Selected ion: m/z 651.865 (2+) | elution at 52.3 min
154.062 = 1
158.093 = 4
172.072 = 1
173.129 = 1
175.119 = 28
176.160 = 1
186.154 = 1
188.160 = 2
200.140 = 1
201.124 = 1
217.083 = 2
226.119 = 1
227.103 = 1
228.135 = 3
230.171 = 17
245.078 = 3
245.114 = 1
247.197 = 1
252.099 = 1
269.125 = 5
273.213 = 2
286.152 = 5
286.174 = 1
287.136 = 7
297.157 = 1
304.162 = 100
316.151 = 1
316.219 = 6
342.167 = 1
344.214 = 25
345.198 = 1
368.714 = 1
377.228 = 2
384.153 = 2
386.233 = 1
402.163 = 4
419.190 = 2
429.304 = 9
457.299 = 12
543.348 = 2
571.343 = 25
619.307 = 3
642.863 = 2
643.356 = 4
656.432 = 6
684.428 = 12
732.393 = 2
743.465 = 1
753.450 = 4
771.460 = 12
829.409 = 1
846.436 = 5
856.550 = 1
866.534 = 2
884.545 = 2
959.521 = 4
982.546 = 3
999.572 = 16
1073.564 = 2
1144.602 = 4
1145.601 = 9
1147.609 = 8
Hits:
1) [TMT6plex]-NINISIDER: near certain
Modifications: a TMT 6/10/11-plex tag on the N-terminus
Chemical formula: C52[13C]4H96N15[15N]O19
Cleavages seen: 8 of 8
Protein: Short stop, isoform H (shot, A1Z9J3)
Residues: 5503-5511
Annotation: 158.09 is y1-NH3; 173.13 is int IS-CO; 175.12 is y1; 200.14 is int IN-CO; 201.12 is int IS; 217.08 is int DE-CO; 228.14 is int IN; 230.17 is tag ion; 245.08 is int DE; 286.15 is y2-H2O; 287.14 is y2-NH3; 304.16 is y2; 316.15 is int SID; 316.22 is a1; 344.21 is b1; 402.16 is y3-NH3; 419.19 is y3; 429.30 is a2; 457.30 is b2; 543.35 is a3; 571.34 is b3; 619.31 is y5; 642.86 is p-H2O²⁺; 643.36 is p-NH3²⁺; 656.43 is a4; 684.43 is b4; 732.39 is y6; 743.47 is a5; 753.45 is b5-H2O; 771.46 is b5; 829.41 is y7-NH3; 846.44 is y7; 856.55 is a6; 866.53 is b6-H2O; 884.55 is b6; 959.52 is y8; 982.55 is b7-NH3; 999.57 is b7

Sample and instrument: Sample from Drosophila melanogaster. Recorded for this sample: run type: fraction series; strain: w1118; material: thorax (skeletal muscle), male; mixed conditions: age 1 week and 8 weeks; fraction: 15. Proteolysis: trypsin. Peptides were fragmented with HCD and the spectra were recorded on Orbitrap Fusion.